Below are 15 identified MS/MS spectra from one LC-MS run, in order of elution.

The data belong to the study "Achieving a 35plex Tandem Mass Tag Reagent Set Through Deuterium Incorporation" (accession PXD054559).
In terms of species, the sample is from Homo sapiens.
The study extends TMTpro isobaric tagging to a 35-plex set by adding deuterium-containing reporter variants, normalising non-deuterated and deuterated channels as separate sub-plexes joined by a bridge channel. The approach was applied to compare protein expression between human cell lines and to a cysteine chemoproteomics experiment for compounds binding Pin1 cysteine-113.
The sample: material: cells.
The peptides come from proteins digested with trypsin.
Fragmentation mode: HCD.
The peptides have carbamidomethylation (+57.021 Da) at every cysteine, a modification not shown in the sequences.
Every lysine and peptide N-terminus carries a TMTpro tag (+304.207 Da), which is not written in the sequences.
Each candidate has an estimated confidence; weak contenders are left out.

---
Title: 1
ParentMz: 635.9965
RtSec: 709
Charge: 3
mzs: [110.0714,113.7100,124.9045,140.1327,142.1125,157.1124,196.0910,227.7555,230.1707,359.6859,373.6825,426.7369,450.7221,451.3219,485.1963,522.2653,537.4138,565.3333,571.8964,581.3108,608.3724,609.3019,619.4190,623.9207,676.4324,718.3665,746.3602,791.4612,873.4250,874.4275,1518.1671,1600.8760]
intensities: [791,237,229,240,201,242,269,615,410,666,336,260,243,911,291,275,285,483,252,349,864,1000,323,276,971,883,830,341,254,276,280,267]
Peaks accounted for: 609.30 -> b3, 676.43 -> y4, 451.32 -> y1, 718.37 -> a4, 746.36 -> b4, 110.07 -> imm(H), 581.31 -> a3, 791.46 -> y5, 373.68 -> b4++, 619.42 -> y3, 522.27 -> b2, 450.72 -> b6++
Best candidate: GCSHPGGSADGPAK (confident, 99%)
Explained intensity: 51%
Protein match: DNA repair protein complementing XP-C cells (XPC, Q01831)

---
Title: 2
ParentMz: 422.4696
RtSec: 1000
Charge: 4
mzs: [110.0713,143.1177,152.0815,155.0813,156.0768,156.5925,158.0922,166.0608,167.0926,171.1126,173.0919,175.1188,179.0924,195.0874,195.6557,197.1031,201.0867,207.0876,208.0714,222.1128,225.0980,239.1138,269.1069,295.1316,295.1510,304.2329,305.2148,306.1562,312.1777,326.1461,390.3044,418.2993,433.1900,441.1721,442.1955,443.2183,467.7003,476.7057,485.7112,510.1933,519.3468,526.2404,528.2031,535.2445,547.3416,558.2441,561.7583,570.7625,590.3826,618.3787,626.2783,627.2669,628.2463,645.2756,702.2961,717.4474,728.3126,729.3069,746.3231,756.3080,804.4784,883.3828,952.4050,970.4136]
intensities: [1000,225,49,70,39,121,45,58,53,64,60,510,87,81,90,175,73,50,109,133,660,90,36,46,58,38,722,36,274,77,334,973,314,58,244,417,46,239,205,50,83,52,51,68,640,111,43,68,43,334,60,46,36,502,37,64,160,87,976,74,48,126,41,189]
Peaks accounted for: 110.07 -> imm(H), 746.32 -> y6, 418.30 -> b1, 305.21 -> cleaved tag, 225.10 -> SH internal, 547.34 -> b2, 175.12 -> y1, 645.28 -> y5, 443.22 -> y3, 390.30 -> a1, 618.38 -> b3, 433.19 -> y7-H2O++, 312.18 -> y2, 442.20 -> y7++, 476.71 -> y8-H2O++, 143.12 -> AV-CO internal, 485.71 -> y8++, 970.41 -> y8, 197.10 -> SH-CO internal, 728.31 -> y6-H2O, 222.11 -> y3++, 883.38 -> y7, 156.59 -> y2++, 558.24 -> y4, 239.11 -> HT internal, 519.35 -> a2, 326.15 -> SHT internal, 201.09 -> EA internal, 570.76 -> y10++, 535.24 -> y9++, 717.45 -> b4, 171.11 -> AV internal, 626.28 -> y11-H2O++, 173.09 -> EA-CO internal, 441.17 -> HTSD internal, 295.15 -> y2-NH3, 526.24 -> y9-H2O++, 207.09 -> SH-H2O internal, 804.48 -> b5, 295.13 -> y7+++, 627.27 -> y5-H2O, 158.09 -> y1-NH3, 561.76 -> y10-H2O++, 590.38 -> a3, 952.41 -> y8-H2O, 269.11 -> MH internal, 628.25 -> y5-NH3
Best candidate: LEAVSHTSDMHR (confident, 99%)
Explained intensity: 91%
Protein match: Adenylyl cyclase-associated protein 1 (CAP1, Q01518)

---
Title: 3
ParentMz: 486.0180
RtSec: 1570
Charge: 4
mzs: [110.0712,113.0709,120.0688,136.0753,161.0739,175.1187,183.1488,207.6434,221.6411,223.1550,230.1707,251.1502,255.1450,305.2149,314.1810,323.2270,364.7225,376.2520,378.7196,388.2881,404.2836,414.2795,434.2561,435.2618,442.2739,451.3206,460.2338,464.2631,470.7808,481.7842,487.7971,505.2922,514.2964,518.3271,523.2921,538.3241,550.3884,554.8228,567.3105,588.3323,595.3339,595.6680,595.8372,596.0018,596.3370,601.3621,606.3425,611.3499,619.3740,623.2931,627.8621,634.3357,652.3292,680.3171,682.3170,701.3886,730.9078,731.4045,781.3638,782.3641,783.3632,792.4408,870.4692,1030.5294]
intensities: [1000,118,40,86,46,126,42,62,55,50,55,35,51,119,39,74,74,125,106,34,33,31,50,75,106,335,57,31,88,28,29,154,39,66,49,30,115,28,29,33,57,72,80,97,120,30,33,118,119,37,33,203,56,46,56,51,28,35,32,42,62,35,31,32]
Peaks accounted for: 451.32 -> y1, 376.25 -> b1, 305.21 -> cleaved tag, 595.84 -> y7++, 652.33 -> b3, 701.39 -> y9-NH3++, 523.29 -> b2, 588.33 -> b3-CH4SO, 538.32 -> y6++, 481.78 -> y5++
Best candidate: AM(ox)EVDIEERPK (fairly confident, 90%)
Explained intensity: 17%
Protein match: Nucleolar protein 16 (NOP16, Q9Y3C1)

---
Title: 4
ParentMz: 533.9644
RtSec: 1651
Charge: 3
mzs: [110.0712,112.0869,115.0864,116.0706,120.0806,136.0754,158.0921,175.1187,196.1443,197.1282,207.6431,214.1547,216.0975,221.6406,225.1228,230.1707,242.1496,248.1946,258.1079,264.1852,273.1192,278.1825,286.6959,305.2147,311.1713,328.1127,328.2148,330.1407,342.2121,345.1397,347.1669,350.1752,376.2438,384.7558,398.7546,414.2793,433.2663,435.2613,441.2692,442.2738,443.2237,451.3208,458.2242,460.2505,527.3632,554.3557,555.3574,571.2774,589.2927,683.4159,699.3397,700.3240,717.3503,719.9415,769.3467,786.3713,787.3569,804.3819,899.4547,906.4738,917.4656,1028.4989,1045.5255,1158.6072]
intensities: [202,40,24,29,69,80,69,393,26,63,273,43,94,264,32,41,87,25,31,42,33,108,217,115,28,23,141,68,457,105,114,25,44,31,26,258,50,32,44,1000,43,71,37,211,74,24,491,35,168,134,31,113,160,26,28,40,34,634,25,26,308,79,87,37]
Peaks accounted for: 442.27 -> b1, 804.38 -> y7, 555.36 -> b2, 342.21 -> b3++, 175.12 -> y1, 917.47 -> y8, 221.64 -> b1++, 414.28 -> a1, 460.25 -> y4, 110.07 -> imm(H), 589.29 -> y5, 717.35 -> y6, 683.42 -> b3, 305.21 -> cleaved tag, 347.17 -> y3, 700.32 -> y6-NH3, 278.18 -> b2++, 345.14 -> SQE internal, 216.10 -> SQ internal, 1045.53 -> y9, 242.15 -> LQ internal, 1028.50 -> y9-NH3, 527.36 -> a2, 158.09 -> y1-NH3, 330.14 -> y3-NH3, 433.27 -> b5-H2O++, 214.15 -> LQ-CO internal, 443.22 -> y4-NH3, 786.37 -> y7-H2O, 112.09 -> imm(R-NH3), 1158.61 -> y10, 458.22 -> ISQE internal, 571.28 -> y5-H2O, 787.36 -> y7-NH3, 273.12 -> y2-NH3, 699.34 -> y6-H2O, 258.11 -> QE internal, 398.75 -> b4++, 899.45 -> y8-H2O, 350.18 -> y6-H2O++
Best candidate: HLQISQEIGDR (confident, 99%)
Explained intensity: 81%
Protein match: G-protein-signaling modulator 1 (GPSM1, Q86YR5)

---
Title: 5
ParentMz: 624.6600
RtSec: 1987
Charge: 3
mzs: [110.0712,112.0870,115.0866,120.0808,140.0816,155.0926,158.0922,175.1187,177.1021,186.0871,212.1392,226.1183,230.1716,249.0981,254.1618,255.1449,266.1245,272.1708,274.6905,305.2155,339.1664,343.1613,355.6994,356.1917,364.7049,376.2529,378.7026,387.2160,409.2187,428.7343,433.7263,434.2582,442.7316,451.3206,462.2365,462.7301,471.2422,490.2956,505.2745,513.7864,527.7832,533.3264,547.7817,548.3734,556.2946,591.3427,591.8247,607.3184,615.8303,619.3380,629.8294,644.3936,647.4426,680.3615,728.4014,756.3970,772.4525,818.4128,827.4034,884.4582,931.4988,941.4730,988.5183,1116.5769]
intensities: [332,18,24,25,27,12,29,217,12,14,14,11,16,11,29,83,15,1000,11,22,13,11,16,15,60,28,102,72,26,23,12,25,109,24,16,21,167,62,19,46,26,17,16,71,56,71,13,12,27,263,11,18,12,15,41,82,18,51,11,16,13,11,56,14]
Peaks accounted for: 272.17 -> y2, 110.07 -> imm(H), 619.34 -> b3, 175.12 -> y1, 471.24 -> b6++, 442.73 -> b5++, 378.70 -> b4++, 255.14 -> y2-NH3, 756.40 -> b4, 591.34 -> a3, 490.30 -> b2, 988.52 -> y9, 556.29 -> b8++, 818.41 -> y7, 728.40 -> a4, 254.16 -> y2-H2O, 158.09 -> y1-NH3, 376.25 -> b1, 527.78 -> b7++, 120.08 -> imm(F), 305.22 -> cleaved tag, 462.73 -> b6-NH3++, 112.09 -> imm(R-NH3), 884.46 -> b5, 547.78 -> b8-NH3++, 462.24 -> b6-H2O++, 266.12 -> HQ internal, 356.19 -> QGIG internal, 1116.58 -> y10, 186.09 -> QG internal, 931.50 -> y8, 433.73 -> b5-H2O++, 629.83 -> b9++, 343.16 -> LND internal, 941.47 -> b6
Best candidate: ANEHQGIGFLNDPR (confident, 99%)
Explained intensity: 82%
Protein match: Regulator of nonsense transcripts 1 (UPF1, Q92900)

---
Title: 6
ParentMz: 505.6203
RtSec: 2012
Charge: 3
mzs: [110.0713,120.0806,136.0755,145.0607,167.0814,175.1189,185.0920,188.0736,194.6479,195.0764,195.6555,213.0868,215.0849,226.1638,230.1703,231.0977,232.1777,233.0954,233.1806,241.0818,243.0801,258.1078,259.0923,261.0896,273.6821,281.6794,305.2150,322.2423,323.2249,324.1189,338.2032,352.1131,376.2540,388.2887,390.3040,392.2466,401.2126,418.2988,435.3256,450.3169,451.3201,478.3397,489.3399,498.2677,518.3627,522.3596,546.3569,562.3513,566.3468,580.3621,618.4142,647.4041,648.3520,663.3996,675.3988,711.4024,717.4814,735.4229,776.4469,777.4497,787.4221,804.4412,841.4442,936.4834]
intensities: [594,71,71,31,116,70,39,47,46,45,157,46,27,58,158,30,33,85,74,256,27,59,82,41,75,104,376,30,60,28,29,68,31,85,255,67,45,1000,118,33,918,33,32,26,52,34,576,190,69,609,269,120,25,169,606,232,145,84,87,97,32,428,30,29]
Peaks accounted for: 418.30 -> b1, 451.32 -> y1, 580.36 -> y2, 675.40 -> b3, 546.36 -> b2, 804.44 -> b4, 305.22 -> cleaved tag, 241.08 -> EE-H2O internal, 390.30 -> a1, 711.40 -> y3, 562.35 -> y2-H2O, 647.40 -> a3, 281.68 -> y2-H2O++, 776.45 -> a4, 233.10 -> EM-CO internal, 259.09 -> EE internal, 258.11 -> QE internal, 226.16 -> y1++, 518.36 -> a2, 261.09 -> EM internal, 787.42 -> b4-NH3, 231.10 -> EE-CO internal, 243.08 -> EM-H2O internal
Best candidate: IQEEMEK (confident, 98%)
Explained intensity: 65%
Protein match: Unconventional myosin-VI (MYO6, Q9UM54)

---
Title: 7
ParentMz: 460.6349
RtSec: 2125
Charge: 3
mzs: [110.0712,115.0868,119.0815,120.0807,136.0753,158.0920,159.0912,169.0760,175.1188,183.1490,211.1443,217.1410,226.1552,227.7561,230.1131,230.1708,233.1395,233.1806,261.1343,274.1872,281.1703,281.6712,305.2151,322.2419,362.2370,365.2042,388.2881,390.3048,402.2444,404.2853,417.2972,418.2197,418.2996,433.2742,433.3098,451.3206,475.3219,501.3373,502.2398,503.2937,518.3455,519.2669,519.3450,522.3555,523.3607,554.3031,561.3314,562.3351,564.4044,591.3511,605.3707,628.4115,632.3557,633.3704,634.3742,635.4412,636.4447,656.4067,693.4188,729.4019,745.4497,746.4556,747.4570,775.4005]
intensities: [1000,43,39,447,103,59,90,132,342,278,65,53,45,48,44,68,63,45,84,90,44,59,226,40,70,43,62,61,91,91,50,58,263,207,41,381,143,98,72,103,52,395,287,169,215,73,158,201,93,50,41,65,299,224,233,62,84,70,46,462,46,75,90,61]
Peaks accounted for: 451.32 -> y1, 305.22 -> cleaved tag, 433.27 -> b1, 522.36 -> y2, 561.33 -> b2, 635.44 -> y3, 745.45 -> b4, 433.31 -> y1-H2O
Best candidate: QQALLAK (fairly confident, 90%)
Explained intensity: 15%
Protein match: DnaJ homolog subfamily C member 2 (DNAJC2, Q99543)

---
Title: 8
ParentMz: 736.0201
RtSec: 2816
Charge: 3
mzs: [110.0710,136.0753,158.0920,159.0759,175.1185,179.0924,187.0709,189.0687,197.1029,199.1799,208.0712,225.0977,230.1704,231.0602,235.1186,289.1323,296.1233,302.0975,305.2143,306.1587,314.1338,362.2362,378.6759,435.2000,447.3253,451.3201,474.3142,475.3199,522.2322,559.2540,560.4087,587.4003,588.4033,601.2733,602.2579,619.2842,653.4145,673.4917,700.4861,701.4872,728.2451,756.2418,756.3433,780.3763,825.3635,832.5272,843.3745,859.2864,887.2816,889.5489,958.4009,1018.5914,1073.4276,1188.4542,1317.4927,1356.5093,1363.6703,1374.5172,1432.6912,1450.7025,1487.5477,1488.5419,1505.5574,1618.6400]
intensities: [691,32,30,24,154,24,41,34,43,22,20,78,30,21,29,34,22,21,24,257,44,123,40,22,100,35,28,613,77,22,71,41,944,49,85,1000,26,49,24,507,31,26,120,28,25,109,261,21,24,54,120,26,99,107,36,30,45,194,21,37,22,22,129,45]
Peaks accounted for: 619.28 -> y5, 588.40 -> b3, 110.07 -> imm(H), 475.32 -> b2, 701.49 -> b4, 843.37 -> y7, 306.16 -> y2, 1374.52 -> y12, 175.12 -> y1, 1505.56 -> y13, 362.24 -> b1, 756.34 -> y6, 958.40 -> y8, 832.53 -> b5, 1188.45 -> y10, 447.33 -> a2, 1073.43 -> y9, 602.26 -> y5-NH3, 225.10 -> SH internal, 522.23 -> y4, 560.41 -> a3, 889.55 -> b6, 673.49 -> a4, 601.27 -> y5-H2O, 1363.67 -> b10, 1618.64 -> y14, 314.13 -> PSE internal, 197.10 -> SH-CO internal, 187.07 -> GE internal, 378.68 -> y6++, 1450.70 -> b11, 1317.49 -> y11, 189.07 -> MG internal, 289.13 -> y2-NH3, 158.09 -> y1-NH3, 1356.51 -> y12-H2O, 235.12 -> HP internal, 1018.59 -> b7, 825.36 -> y7-H2O, 305.21 -> cleaved tag, 159.08 -> GE-CO internal, 296.12 -> PSE-H2O internal, 1488.54 -> y13-NH3, 1487.55 -> y13-H2O, 435.20 -> y3, 231.06 -> DD internal, 302.10 -> GED internal, 1432.69 -> b11-H2O
Best candidate: GIIIMGEDDDSHPSEMR (confident, 99%)
Explained intensity: 94%
Protein match: PITH domain-containing protein 1 (PITHD1, Q9GZP4)

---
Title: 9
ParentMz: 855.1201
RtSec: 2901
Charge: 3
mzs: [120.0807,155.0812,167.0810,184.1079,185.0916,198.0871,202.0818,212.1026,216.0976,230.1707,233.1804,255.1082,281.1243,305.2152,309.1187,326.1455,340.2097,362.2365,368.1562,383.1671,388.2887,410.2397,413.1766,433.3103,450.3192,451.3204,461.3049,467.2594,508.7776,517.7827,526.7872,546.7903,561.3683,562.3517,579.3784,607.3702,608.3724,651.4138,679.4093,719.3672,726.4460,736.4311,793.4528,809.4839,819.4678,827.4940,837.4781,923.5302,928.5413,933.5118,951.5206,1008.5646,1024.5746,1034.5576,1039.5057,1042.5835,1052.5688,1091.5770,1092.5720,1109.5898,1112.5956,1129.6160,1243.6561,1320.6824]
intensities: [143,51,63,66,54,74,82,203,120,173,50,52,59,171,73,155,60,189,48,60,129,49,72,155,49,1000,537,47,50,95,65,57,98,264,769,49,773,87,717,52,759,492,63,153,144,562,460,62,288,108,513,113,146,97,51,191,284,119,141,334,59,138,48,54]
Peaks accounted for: 451.32 -> y1, 608.37 -> b3, 579.38 -> y2, 726.45 -> y3, 679.41 -> b4, 827.49 -> y4, 461.30 -> b2, 951.52 -> b7, 736.43 -> b5, 837.48 -> b6, 1109.59 -> b9, 928.54 -> y5, 1052.57 -> b8, 562.35 -> y2-NH3, 212.10 -> PN internal, 1042.58 -> y6, 362.24 -> b1, 305.22 -> cleaved tag, 326.15 -> PNN internal, 433.31 -> a2, 809.48 -> y4-H2O, 1024.57 -> y6-H2O, 819.47 -> b6-H2O, 120.08 -> imm(F), 1092.57 -> b9-NH3, 1129.62 -> y7, 216.10 -> TN internal, 1091.58 -> b9-H2O, 933.51 -> b7-H2O, 561.37 -> y2-H2O, 1034.56 -> b8-H2O, 651.41 -> a4, 202.08 -> NS internal, 198.09 -> TN-H2O internal, 413.18 -> PNNS internal, 184.11 -> PN-CO internal, 923.53 -> a7, 383.17 -> GPNN internal, 1112.60 -> y7-NH3, 1320.68 -> b11, 719.37 -> y10-NH3++, 155.08 -> GP internal, 1243.66 -> y8
Best candidate: GVFAGTNTGPNNSNTTFQK (confident, 99%)
Explained intensity: 88%
Protein match: Bcl-2-associated transcription factor 1 (BCLAF1, Q9NYF8)

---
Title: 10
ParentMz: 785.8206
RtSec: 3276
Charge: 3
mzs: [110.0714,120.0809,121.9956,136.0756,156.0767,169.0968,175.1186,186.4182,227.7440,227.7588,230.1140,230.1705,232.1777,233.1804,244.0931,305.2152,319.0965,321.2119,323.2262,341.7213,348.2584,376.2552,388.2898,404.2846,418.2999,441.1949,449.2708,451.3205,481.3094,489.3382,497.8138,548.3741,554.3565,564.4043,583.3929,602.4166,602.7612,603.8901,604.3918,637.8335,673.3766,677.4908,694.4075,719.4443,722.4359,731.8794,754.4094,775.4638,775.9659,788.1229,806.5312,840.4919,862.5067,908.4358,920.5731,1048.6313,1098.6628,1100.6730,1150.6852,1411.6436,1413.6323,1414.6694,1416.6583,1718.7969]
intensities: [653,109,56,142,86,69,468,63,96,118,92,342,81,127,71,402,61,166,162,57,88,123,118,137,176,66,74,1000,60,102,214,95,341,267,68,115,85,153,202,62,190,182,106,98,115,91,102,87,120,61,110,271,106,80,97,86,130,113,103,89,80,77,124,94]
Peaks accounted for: 451.32 -> y1, 305.22 -> cleaved tag, 554.36 -> b4++, 564.40 -> y2, 497.81 -> b3++, 604.39 -> b5++ M+1, 677.49 -> y3, 603.89 -> b5++, 775.97 -> b8++ M+1, 806.53 -> y4, 920.57 -> y5, 775.46 -> b8++, 1048.63 -> y6
Best candidate: KQELVTQNELLK (confident, 99%)
Explained intensity: 34%
Protein match: TNFAIP3-interacting protein 1 (TNIP1, Q15025)

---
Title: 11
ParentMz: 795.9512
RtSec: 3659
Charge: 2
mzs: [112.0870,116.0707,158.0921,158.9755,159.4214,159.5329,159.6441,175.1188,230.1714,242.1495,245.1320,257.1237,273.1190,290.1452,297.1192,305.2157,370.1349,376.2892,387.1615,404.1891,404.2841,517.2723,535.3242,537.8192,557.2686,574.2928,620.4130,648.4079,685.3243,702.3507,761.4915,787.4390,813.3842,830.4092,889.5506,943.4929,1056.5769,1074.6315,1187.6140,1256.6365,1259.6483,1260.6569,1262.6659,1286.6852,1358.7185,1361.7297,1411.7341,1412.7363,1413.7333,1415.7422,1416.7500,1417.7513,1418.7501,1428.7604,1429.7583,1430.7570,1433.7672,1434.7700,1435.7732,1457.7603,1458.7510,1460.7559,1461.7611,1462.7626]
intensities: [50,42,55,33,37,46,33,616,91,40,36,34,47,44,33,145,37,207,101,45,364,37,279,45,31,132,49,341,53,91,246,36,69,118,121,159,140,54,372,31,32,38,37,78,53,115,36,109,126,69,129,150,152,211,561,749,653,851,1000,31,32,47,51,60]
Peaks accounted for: 175.12 -> y1, 1187.61 -> y10, 404.28 -> b1, 648.41 -> b3, 535.32 -> b2, 761.49 -> b4, 376.29 -> a1, 943.49 -> y8, 305.22 -> cleaved tag, 1056.58 -> y9, 574.29 -> y5, 889.55 -> b5, 830.41 -> y7, 387.16 -> y3-NH3, 702.35 -> y6, 813.38 -> y7-NH3, 158.09 -> y1-NH3, 1074.63 -> b7, 685.32 -> y6-NH3, 112.09 -> imm(R-NH3), 620.41 -> a3, 273.12 -> y2-NH3, 404.19 -> y3, 290.15 -> y2, 517.27 -> y4, 787.44 -> p-NH3++, 557.27 -> y5-NH3
Best candidate: VMLLQQGLNDR (confident, 99%)
Explained intensity: 40%
Protein match: Condensin complex subunit 3 (NCAPG, Q9BPX3)

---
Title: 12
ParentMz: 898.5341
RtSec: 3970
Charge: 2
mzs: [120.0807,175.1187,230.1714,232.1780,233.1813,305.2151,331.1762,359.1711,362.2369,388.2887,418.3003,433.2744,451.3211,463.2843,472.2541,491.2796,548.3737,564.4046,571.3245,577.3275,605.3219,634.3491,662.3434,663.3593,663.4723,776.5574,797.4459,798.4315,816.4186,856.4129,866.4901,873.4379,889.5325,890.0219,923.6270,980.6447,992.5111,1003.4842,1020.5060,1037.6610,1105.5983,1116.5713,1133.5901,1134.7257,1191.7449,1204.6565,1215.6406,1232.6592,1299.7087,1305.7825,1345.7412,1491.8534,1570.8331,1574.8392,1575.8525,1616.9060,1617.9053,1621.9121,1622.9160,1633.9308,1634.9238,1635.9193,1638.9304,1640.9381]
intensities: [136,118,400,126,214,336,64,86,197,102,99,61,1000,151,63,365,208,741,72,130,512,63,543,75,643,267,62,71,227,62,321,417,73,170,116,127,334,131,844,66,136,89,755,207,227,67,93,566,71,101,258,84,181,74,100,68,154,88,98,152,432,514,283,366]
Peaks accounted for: 451.32 -> y1, 1020.51 -> b8, 1133.59 -> b9, 564.40 -> y2, 663.47 -> y3, 1232.66 -> b10, 662.34 -> b4, 605.32 -> b3, 873.44 -> b7, 491.28 -> b2, 305.22 -> cleaved tag, 992.51 -> a8, 776.56 -> y4, 1345.74 -> b11, 1191.74 -> y9, 816.42 -> b6, 1134.73 -> y8, 362.24 -> b1, 890.02 -> p-NH3++, 463.28 -> a2, 120.08 -> imm(F), 1105.60 -> a9, 1003.48 -> b8-NH3, 577.33 -> a3, 980.64 -> y6, 923.63 -> y5, 1305.78 -> y10, 1215.64 -> b10-NH3, 1116.57 -> b9-NH3, 359.17 -> PGGF internal, 889.53 -> p-H2O++, 571.32 -> PGGFIV internal, 1037.66 -> y7, 472.25 -> PGGFI internal, 634.35 -> a4, 856.41 -> b7-NH3
Best candidate: GENGPGGFIVLK (confident, 99%)
Explained intensity: 69%
Protein match: StAR-related lipid transfer protein 3 (STARD3, Q14849)

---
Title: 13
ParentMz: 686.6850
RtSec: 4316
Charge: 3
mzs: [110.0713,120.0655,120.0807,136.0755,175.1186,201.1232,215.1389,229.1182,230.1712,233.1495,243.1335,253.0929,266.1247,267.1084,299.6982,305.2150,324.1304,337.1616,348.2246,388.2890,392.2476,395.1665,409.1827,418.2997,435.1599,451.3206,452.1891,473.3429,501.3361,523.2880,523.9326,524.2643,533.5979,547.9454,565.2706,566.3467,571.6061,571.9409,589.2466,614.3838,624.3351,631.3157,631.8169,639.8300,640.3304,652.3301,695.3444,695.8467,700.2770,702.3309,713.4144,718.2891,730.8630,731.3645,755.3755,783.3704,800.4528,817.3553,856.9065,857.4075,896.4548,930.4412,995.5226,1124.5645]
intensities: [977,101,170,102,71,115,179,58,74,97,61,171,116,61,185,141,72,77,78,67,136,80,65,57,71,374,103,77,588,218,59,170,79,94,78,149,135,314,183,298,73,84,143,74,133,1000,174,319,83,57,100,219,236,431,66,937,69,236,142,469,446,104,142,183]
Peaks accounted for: 652.33 -> b3, 110.07 -> imm(H), 783.37 -> b4, 896.45 -> b5, 730.86 -> b10++, 523.29 -> b2, 1124.56 -> b7, 215.14 -> y2-H2O, 695.34 -> b9++, 253.09 -> HD internal, 995.52 -> b6, 856.91 -> b12++, 305.22 -> cleaved tag, 392.25 -> b1, 266.12 -> HQ internal, 201.12 -> VE-CO internal, 452.19 -> QAHD internal, 120.07 -> y1, 233.15 -> y2, 631.32 -> b8++, 395.17 -> EHQ internal, 337.16 -> HQA internal, 624.34 -> a3, 324.13 -> AHD internal, 755.38 -> a4, 267.11 -> EH internal, 229.12 -> VE internal
Best candidate: SMEMLVEHQAHDILT (confident, 99%)
Explained intensity: 51%
Protein match: 26S proteasome non-ATPase regulatory subunit 13 (PSMD13, Q9UNM6)

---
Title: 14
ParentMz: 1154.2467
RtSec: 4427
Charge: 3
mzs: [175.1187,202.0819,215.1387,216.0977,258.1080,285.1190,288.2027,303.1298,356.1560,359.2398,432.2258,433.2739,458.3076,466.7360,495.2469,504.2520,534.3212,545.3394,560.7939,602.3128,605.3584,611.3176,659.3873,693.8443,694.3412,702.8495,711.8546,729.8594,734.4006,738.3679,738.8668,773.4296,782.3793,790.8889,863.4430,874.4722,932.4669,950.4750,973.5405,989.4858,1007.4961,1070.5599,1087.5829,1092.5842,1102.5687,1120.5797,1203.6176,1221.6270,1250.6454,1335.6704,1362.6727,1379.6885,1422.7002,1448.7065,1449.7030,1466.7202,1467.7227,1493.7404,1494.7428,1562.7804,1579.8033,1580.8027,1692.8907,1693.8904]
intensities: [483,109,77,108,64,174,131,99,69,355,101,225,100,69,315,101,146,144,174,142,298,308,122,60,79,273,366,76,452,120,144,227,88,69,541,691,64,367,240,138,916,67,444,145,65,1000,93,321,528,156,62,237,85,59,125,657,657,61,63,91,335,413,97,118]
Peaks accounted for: 1120.58 -> b8, 1007.50 -> b7, 874.47 -> y8, 1466.72 -> y13, 1467.72 -> y13 M+1, 863.44 -> b5, 1250.65 -> y11, 175.12 -> y1, 734.40 -> b4, 1087.58 -> y10, 1580.80 -> y14 M+1, 950.48 -> b6, 359.24 -> y3, 1579.80 -> y14, 1221.63 -> b9, 605.36 -> b3, 973.54 -> y9, 1379.69 -> y12, 773.43 -> y7, 433.27 -> b1, 285.12 -> TNS-H2O internal, 1335.67 -> b10, 534.32 -> b2, 1092.58 -> a8, 545.34 -> y5, 989.49 -> b7-H2O, 288.20 -> y2, 1449.70 -> y13-NH3, 659.39 -> y6, 1693.89 -> y15 M+1, 202.08 -> NS internal, 216.10 -> TN internal, 458.31 -> y4, 303.13 -> TNS internal, 1692.89 -> y15, 1203.62 -> b9-H2O, 1422.70 -> b11, 215.14 -> IT internal, 1070.56 -> y10-NH3, 1102.57 -> b8-H2O, 932.47 -> b6-H2O, 1494.74 -> b12 M+1, 1362.67 -> y12-NH3, 1493.74 -> b12, 1448.71 -> y13-H2O
Best candidate: QTAEESGITNSASSTLLSEYNVTNNSVALR (confident, 99%)
Explained intensity: 82%
Protein match: Cell division cycle 5-like protein (CDC5L, Q99459)

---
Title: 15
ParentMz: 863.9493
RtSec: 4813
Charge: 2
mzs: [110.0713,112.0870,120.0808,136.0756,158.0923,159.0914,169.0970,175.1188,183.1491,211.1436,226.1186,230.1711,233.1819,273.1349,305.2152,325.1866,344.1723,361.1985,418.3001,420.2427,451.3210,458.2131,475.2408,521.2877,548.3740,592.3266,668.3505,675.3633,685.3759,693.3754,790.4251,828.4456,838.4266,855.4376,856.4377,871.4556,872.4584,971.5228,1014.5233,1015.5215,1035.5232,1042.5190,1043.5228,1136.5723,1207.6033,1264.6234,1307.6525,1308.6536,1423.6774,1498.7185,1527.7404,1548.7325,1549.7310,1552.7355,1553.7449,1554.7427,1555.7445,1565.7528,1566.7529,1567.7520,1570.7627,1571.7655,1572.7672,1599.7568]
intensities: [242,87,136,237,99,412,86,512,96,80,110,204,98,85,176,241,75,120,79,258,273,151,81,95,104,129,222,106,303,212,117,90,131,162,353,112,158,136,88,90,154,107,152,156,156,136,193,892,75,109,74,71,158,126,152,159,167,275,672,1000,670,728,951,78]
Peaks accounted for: 175.12 -> y1, 159.09 -> imm(W), 856.44 -> b5, 685.38 -> y5, 420.24 -> b1, 325.19 -> PLN internal, 136.08 -> imm(Y), 668.35 -> y5-NH3, 693.38 -> b4, 1307.65 -> y10, 305.22 -> cleaved tag, 855.44 -> p-NH3++, 458.21 -> y3-NH3, 838.43 -> b5-H2O, 592.33 -> b3, 361.20 -> y2, 871.46 -> y6, 1042.52 -> b6, 675.36 -> b4-H2O, 158.09 -> y1-NH3, 521.29 -> b2, 828.45 -> a5, 1015.52 -> a6 M+1, 1014.52 -> a6, 112.09 -> imm(R-NH3), 475.24 -> y3, 344.17 -> y2-NH3
Best candidate: DTATYWPLNWR (confident, 99%)
Explained intensity: 35%
Protein match: Putative E3 ubiquitin-protein ligase UBR7 (UBR7, Q8N806)